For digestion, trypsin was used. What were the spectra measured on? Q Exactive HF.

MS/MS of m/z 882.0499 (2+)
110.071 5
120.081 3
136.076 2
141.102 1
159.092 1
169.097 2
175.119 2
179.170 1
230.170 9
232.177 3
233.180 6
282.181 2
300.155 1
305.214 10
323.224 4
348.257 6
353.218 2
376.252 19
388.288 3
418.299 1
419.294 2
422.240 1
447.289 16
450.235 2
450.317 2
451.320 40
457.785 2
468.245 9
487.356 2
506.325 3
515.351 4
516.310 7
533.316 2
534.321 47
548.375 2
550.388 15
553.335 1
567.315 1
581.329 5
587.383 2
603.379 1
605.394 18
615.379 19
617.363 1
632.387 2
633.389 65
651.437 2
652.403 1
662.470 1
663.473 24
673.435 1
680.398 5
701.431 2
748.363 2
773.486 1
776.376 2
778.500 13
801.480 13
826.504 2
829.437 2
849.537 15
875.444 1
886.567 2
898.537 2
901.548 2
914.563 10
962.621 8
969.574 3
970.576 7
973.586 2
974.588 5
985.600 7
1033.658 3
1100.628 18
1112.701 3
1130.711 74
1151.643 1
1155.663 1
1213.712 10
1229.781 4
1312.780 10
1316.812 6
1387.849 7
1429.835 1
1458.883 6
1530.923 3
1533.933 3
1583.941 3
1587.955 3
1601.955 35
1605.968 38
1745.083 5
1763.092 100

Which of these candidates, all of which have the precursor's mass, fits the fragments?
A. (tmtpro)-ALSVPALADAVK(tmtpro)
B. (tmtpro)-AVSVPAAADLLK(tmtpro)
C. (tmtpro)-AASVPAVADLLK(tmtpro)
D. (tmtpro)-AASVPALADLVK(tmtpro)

Best fit: D

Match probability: 0.99
Fragment ions: 1763.09 is parent, 1130.71 is y8, 633.39 is b4, 534.32 is b3, 451.32 is y1, 663.47 is y3, 615.38 is b4-H2O, 376.25 is b1, 1100.63 is b9, 605.39 is a4, 447.29 is b2, 849.54 is y5, 550.39 is y2, 801.48 is b6, 778.50 is y4, 1312.78 is b11, 914.56 is b7, 305.21 is cleaved tag, 1213.71 is b10, 468.25 is internal PALAD, 962.62 is y6, 985.60 is b8, 516.31 is b3-H2O, 1387.85 is y11, 348.26 is a1, 1316.81 is y10, 581.33 is internal PALADL, 1229.78 is y9, 1033.66 is y7, 1112.70 is y8-H2O, 506.33 is a3, 169.10 is internal PA, 282.18 is internal PAL, 353.22 is internal PALA, 419.29 is a2, 886.57 is a7, 300.16 is internal LAD, 773.49 is a6, 141.10 is internal PA-CO